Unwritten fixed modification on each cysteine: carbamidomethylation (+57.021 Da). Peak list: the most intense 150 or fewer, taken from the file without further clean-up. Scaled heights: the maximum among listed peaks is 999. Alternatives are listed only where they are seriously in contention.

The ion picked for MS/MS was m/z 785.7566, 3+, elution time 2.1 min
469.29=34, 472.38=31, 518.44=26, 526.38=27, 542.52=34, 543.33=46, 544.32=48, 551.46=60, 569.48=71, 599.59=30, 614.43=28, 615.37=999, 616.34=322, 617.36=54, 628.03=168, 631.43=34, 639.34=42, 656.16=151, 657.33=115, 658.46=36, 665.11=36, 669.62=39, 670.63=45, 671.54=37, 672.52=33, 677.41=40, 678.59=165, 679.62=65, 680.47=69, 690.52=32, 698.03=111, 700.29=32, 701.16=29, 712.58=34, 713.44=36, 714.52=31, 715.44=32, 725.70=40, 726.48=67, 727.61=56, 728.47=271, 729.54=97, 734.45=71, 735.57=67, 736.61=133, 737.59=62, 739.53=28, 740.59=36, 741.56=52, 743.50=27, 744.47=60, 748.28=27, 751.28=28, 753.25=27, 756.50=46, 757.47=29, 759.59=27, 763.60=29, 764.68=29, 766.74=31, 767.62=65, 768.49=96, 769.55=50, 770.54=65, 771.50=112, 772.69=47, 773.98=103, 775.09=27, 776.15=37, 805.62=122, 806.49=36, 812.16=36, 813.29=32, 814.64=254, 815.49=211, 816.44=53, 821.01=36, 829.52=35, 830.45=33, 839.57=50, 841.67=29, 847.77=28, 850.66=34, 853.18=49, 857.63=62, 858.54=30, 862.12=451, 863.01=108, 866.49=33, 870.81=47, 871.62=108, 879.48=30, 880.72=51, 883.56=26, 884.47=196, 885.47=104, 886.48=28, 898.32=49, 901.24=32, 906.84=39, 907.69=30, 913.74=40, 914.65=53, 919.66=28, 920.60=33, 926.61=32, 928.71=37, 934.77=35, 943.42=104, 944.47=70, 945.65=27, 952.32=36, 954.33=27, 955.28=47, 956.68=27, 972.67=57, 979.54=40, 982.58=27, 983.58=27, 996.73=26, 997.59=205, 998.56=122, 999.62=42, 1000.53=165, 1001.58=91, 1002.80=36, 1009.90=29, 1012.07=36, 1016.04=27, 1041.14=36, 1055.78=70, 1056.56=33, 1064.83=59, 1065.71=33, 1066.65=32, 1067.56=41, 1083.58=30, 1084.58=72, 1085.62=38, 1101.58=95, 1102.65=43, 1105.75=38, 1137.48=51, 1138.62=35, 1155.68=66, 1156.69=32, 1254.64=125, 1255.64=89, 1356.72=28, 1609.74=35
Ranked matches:
1. AGVSN[Deamidated]LLDILSAVTGQSIPELEK: 95%
Modifications: deamidation on N5; Theoretical neutral mass: 2354.2581 Da; Bond coverage: 11 of 22; Residues whose order the peaks leave open: A1-L6, L7-D8, S11-A12, P19-K23
Peak annotations: 615.37 = y5 | 862.12 = b18-18^2+ | 616.34 = y5 13C | 728.47 = y6 | 814.64 = b17^2+ | 815.49 = y7 | 997.59 = b10 | 884.47 = b9 | 628.03 = b13^2+ | 1000.53 = y9 | 678.59 = b14^2+ | 736.61 = y14^2+ | 1254.64 = b13 or y12-17 | 998.56 = b10 13C | 805.62 = b17-18^2+ | 771.50 = b8 | 698.03 = b15-18^2+ | 943.42 = y8 | 885.47 = b9 13C | 729.54 = y6 13C | 1101.58 = y10 | 1001.58 = y9 13C | 944.47 = y8 13C | 1155.68 = b12 | 816.44 = y7 13C | 772.69 = b8 13C | 543.33 = b6 | 1102.65 = y10 13C | 866.49 = b9-18 | 1156.69 = b12 13C | 982.58 = y9-18

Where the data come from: Digestion was done with trypsin. Source instrument: LTQ Orbitrap Velos. Fragment tolerance: 0.5 m/z.